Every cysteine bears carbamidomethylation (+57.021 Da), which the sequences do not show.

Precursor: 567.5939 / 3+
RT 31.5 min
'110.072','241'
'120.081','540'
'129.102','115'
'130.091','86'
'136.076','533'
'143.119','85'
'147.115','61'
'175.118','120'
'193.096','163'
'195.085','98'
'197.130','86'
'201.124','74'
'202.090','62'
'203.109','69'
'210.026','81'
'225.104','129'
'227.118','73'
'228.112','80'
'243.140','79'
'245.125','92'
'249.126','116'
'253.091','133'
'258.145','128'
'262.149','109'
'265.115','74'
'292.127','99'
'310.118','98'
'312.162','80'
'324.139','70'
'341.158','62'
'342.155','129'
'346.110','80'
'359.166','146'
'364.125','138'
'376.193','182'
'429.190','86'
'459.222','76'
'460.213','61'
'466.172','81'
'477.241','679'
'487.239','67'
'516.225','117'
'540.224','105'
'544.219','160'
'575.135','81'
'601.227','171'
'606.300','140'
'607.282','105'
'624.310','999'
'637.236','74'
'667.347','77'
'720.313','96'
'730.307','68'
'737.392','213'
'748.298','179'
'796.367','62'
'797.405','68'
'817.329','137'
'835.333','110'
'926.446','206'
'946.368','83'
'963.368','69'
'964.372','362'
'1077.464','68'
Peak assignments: H immonium (110.072) | F immonium (120.081) | Y immonium (136.076) | y1 (175.118) | internal-HG (195.085) | y2-NH3 (245.125) | internal-DH (253.091) | y2 (262.149) | b2 (292.127) | internal-HGF (342.155) | y3-NH3 (359.166) | y3 (376.193) | internal-HGFS (429.190) | y4-H2O (459.222) | y4-NH3 (460.213) | y4 (477.241) | b4 (544.219) | b5 (601.227) | y5-H2O (606.300) | y5-NH3 (607.282) | y5 (624.310) | b12++ (720.313) | b6-H2O (730.307) | y6 (737.392) | b6 (748.298) | b7-H2O (817.329) | b7 (835.333) | b8-H2O (946.368) | b8 (964.372) | b9 (1077.464)
Top hit: YQDHGFSEIFTNSR
Confidence: confident
Runners-up: n/a
Calculated mass: 1699.7590 Da
Precursor mass error: +0.5 ppm
Bonds covered: 11 of 13
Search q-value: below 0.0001
Taxon: Oryctolagus cuniculus
Measured neutral mass: 1699.760 Da

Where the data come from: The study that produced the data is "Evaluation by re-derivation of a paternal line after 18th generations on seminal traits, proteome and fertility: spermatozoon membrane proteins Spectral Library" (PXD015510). Sample origin: Oryctolagus cuniculus cuniculus. Pooled sperm membrane protein extracts resolved by 1D SDS-PAGE, 5 gel slices in-gel trypsin digested; nanoLC C18 30-min gradient on TripleTOF 5600, data-dependent acquisition for SWATH spectral library. Experimental condition: strain: paternal line R; material: spermatozoa. Proteins were subjected to digestion with trypsin. Tandem mass spectra were obtained on TripleTOF 5600.